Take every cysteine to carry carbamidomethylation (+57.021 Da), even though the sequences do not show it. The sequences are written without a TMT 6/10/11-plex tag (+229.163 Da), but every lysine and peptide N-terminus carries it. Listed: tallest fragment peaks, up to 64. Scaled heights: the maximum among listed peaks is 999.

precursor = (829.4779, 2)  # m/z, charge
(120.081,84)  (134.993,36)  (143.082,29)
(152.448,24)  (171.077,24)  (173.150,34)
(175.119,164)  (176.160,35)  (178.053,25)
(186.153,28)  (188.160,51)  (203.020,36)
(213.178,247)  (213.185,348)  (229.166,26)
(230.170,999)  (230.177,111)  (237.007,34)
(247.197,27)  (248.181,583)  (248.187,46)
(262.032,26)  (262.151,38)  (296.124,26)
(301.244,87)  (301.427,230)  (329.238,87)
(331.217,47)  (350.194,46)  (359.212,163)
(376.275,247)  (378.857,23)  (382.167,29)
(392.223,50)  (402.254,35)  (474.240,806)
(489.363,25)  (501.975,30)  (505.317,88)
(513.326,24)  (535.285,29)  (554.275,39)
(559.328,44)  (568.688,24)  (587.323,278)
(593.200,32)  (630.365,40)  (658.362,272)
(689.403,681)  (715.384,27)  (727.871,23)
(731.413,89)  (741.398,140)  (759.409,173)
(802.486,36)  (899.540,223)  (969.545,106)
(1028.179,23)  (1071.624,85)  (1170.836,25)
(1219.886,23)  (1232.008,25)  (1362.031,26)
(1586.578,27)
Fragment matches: 376.275: y1 | 505.317: y2 | 689.403: y4 | 802.486: y5 | 899.540: y6 | 1071.624: y8 | 359.212: b1 | 474.240: b2 | 587.323: b3 | 658.362: b4 | 759.409: b5 | 969.545: b7 | 741.398: b5-H2O | 331.217: a1 | 559.328: a3 | 630.365: a4 | 731.413: a5 | 230.170: cleaved tag
Peptide: EDIATPLPSEK
Assignment confidence: confident
PTMs: only the fixed ones; Elemental formula: C68[13C]8H126N14[15N]2O24; Mass error: +4.4 ppm; Explained intensity: 60%; Species: Mus musculus; Order not shown by the fragments: P8-S9

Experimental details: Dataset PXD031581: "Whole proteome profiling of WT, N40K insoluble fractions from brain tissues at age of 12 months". The sample analysed here came from Mus musculus. Recorded for this sample: run type: fraction series; material: hippocampus; time: 12 months of age; extract: RIPA-insoluble fraction (8 M urea, 2% SDS); tmt mix: wild type and N40K transgenic; fraction: 30. The protein sample was treated with trypsin for digestion. MS/MS on Q Exactive HF, fragmentation by HCD.